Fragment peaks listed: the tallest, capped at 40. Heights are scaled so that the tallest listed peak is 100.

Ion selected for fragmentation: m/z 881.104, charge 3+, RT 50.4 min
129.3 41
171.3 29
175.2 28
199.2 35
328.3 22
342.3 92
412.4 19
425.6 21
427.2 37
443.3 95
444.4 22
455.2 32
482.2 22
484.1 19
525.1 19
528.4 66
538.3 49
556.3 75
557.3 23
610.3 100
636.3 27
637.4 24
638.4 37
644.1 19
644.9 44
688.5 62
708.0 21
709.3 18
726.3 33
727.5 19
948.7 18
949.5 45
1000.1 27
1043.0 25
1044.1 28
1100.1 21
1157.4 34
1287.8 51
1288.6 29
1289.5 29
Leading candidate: TPEDISTPPEGTKPC(cam)LQTPVTSER as its M+1 isotope
Confidence in the match: 70%
Also possible: TPEDISTPPEGTKPC(cam)LQ(deam)TPVTSER 15%
Protein's organism: Mus musculus
Fragment ions for the first candidate:
mz,ion
171.3,a2
175.2,y1
199.2,b2
328.3,b3
443.3,b4
444.4,b4 isotope
538.3,b5-H2O
556.3,b5
557.3,b5 isotope
688.5,y6
726.3,b14 2+ or b7-H2O
949.5,y17 2+
1043.0,y19 2+
1157.4,y21 2+
1287.8,y11
1288.6,y11 isotope

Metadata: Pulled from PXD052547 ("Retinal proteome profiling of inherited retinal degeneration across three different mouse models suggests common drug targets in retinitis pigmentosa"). The sample under study is from Mus musculus. Recorded for this sample: material: retina; genotype: RhoP23H/WT heterozygous; health: retinitis pigmentosa model (autosomal dominant). Proteins were subjected to digestion with trypsin. Mass spectrometer: Orbitrap Fusion Lumos. Fragmentation method: HCD. Low-resolution MS/MS; allow 0.5 m/z on fragment masses.